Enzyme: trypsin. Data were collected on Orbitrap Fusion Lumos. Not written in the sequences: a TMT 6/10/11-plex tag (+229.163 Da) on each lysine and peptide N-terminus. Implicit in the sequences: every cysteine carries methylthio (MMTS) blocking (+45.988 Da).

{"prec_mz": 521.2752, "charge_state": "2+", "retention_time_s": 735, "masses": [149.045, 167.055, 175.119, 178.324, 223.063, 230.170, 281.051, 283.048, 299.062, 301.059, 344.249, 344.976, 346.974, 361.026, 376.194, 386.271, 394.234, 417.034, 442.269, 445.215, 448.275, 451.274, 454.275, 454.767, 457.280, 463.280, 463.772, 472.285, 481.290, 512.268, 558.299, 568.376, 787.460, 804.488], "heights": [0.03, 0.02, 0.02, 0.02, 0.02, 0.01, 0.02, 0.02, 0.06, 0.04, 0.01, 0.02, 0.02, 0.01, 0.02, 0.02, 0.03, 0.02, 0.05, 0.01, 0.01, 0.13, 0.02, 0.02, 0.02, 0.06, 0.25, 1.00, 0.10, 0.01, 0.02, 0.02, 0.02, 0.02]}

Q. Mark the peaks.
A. 175.119 is y1; 230.170 is intact tag; 376.194 is y4; 386.271 is b1; 445.215 is y5-H3PO4; 472.285 is p-H3PO4²⁺; 512.268 is p-H2O²⁺; 558.299 is y6-H3PO4; 568.376 is b3-H3PO4

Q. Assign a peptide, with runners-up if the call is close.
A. RLS(ph)GGSR
P(correct): 0.95

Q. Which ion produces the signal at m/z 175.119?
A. At m/z 175.119 the ion is y1, which denotes the last residue (R), charge 1+.